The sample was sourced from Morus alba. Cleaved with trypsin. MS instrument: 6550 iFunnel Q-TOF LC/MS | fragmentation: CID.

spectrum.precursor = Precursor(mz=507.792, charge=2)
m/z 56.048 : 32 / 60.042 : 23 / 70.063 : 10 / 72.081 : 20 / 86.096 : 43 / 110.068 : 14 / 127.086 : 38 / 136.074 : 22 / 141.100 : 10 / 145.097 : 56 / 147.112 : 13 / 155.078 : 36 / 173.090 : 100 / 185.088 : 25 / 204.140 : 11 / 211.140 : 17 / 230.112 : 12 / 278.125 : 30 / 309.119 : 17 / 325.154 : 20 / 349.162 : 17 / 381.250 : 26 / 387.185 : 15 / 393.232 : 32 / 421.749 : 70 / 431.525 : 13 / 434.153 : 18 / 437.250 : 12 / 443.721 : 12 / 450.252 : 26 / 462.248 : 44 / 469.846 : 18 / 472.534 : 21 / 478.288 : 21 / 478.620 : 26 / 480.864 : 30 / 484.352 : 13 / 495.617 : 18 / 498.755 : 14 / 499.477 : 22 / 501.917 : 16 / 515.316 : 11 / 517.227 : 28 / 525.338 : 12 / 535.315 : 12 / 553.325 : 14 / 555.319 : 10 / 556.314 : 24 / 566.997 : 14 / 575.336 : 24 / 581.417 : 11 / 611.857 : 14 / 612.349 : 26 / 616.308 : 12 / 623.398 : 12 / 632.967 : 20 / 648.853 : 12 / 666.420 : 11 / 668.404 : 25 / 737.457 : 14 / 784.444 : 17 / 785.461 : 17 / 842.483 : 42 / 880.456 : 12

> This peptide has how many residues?
A total of 10 residues.

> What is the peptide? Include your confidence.
TAGPLIIACR
Probability correct: 0.98
Other contenders: none close

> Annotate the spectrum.
b(2) = 173.090; y(8)²⁺ = 421.749; a(2) = 145.097; y(4) = 462.248; imm(L/I) = 86.096; y(8) = 842.483; b(2)-H2O = 155.078; y(7)²⁺ = 393.232; y(2) = 278.125; y(5) = 575.336; y(3) = 349.162; y(7) = 785.461; b(6) = 553.325; b(8) = 737.457; b(3) = 230.112; b(6)-H2O = 535.315; a(6) = 525.338; b(7) = 666.420; imm(P) = 70.063